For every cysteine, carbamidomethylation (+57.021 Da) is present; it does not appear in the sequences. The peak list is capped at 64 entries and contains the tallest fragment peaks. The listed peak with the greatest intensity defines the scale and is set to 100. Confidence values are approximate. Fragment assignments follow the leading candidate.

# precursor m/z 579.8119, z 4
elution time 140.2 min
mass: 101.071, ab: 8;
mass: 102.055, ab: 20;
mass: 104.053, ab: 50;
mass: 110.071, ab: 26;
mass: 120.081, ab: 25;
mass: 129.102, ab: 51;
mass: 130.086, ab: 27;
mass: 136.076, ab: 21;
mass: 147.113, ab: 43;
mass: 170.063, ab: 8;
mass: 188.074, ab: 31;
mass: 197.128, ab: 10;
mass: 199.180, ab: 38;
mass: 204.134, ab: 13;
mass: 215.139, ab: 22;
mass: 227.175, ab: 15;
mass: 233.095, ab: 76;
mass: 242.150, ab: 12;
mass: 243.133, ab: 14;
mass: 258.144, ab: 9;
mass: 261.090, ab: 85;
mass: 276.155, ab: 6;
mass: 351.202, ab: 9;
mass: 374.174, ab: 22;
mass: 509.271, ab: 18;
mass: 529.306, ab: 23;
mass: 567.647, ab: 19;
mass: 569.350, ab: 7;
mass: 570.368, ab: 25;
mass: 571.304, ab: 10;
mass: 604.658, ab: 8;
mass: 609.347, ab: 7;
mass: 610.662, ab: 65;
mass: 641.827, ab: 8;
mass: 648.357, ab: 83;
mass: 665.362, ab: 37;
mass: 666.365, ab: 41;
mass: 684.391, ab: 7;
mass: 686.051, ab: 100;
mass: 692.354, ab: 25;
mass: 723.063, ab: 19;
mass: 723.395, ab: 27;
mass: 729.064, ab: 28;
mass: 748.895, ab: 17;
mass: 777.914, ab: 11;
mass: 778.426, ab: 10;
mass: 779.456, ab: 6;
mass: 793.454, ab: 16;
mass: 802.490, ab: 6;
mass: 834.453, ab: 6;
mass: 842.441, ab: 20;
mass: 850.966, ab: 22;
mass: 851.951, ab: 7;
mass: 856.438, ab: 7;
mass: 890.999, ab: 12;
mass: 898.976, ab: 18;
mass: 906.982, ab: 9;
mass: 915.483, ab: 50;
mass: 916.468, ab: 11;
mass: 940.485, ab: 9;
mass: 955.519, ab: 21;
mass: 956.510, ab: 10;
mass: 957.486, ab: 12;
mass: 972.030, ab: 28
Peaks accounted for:
686.051,y19^3+
261.090,b2
648.357,y18^3+
233.095,a2
610.662,y17^3+
129.102,y1-H2O
915.483,y17^2+
104.053,imm M
147.113,y1
199.180,int(LL-CO)
972.030,y18^2+
729.064,y20^3+
130.086,y1-NH3
529.306,y15^3+
215.139,int(EL-CO)
850.966,y16^2+
374.174,b3
102.055,imm E
567.647,y16^3+
793.454,y15^2+
227.175,int(LL)
243.133,int(EL)
258.144,y2-H2O
906.982,y17-NH3^2+
276.155,y2
Suggested sequence: MELLEDALVLRSARTSSPAEK
Estimated probability: 0.90
Also possible: none found
Elemental formula: C98H170N28O34S | Intensity explained: 61% | Organism: Homo sapiens

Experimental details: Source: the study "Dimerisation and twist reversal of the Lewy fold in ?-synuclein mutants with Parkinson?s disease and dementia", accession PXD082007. The sample originates from Homo sapiens. Sarkosyl-insoluble pellets dissolved in hexafluoroisopropanol, dried, reduced/alkylated in urea, digested with Lys-C then trypsin, desalted on C18/Poros R3 stage tips; label-free LC-MS/MS on Q Exactive Plus Orbitrap. Experimental condition: material: brain; extract: sarkosyl-insoluble fraction; clinical group: Parkinson's disease; method: label-free LC-MS/MS, Q Exactive Plus. Proteolytic enzyme: trypsin. Fragmentation used: HCD.